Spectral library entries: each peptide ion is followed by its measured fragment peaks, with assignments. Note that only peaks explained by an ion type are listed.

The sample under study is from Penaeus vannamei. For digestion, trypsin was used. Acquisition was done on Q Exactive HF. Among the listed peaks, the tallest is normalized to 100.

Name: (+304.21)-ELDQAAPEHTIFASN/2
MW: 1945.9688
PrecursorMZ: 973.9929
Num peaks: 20
101.071 6 immonium Q
110.071 99 immonium H
220.091 11 y(2)
346.148 7 PEH-H2O internal
364.159 15 PEH internal
406.255 7 a(1)
434.253 37 b(1)
465.209 14 PEHT internal
547.337 16 b(2)
648.330 56 b(9)++
662.362 49 b(3)
689.846 68 b(10)-H2O++
698.852 70 b(10)++
746.886 16 b(11)-NH3++
790.422 36 b(4)
861.458 45 b(5)
914.484 8 b(6)-H2O
932.495 100 b(6)
964.990 7 precursor-H2O++
1158.596 38 b(8)
Confidence: 99%